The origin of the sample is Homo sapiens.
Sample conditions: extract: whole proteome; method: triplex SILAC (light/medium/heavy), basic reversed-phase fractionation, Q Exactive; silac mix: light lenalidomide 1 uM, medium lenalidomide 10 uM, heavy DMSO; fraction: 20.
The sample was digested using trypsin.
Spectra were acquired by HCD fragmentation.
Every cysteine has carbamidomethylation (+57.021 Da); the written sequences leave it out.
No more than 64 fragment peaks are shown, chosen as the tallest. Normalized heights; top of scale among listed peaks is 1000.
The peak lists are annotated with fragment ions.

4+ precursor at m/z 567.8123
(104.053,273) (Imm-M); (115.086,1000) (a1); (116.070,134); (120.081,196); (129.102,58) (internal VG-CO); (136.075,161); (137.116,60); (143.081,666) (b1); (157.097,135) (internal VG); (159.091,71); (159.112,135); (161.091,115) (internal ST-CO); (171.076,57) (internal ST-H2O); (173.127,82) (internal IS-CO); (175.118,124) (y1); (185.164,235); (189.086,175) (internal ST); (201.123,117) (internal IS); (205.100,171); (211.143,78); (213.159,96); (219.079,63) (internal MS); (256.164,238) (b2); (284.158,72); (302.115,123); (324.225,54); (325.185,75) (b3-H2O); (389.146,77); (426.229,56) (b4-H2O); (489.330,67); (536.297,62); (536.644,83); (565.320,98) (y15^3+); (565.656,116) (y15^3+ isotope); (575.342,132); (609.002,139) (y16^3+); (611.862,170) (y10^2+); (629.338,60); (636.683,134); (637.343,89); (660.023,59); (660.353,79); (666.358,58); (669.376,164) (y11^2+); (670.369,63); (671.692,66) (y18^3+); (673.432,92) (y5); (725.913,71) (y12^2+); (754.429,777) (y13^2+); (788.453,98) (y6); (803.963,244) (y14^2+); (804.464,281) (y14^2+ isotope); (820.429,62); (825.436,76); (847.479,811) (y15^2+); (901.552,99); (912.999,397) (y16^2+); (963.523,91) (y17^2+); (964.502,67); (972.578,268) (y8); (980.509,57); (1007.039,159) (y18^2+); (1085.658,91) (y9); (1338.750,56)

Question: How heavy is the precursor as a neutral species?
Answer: 2267.220 Da. Working: subtract the proton mass 1.00728 from the m/z, then multiply by 4.

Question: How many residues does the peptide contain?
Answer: Length: 20 residues.

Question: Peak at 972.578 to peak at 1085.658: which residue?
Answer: The residue mass of leucine or isoleucine (L/I) is 113.084, which matches the gap of 113.080.

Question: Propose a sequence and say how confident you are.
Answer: [+43.0058]-VISTMSVGIDHLALDEIKKR (secure, 99%)